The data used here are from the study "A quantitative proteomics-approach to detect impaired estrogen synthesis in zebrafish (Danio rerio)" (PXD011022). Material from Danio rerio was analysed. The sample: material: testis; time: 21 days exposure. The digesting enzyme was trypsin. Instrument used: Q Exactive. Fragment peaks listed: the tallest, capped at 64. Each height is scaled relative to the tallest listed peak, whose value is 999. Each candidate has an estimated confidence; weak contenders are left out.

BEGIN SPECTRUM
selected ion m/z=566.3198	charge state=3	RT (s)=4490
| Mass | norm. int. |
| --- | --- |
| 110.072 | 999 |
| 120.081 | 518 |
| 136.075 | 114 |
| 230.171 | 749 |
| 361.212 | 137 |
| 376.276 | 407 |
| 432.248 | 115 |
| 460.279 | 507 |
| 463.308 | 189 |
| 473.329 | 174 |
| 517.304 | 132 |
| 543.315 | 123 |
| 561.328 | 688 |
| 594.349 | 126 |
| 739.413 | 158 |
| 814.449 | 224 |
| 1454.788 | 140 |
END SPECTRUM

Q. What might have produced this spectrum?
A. (+229.16)-MVTHFISEFK(+229.16)
Estimated confidence: 0.99

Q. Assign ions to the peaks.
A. 110.072 immonium H, 230.171 cleaved tag, 561.328 b3, 120.081 immonium F, 460.279 b2, 376.276 y1, 739.413 y4, 361.212 b1, 543.315 b3-H2O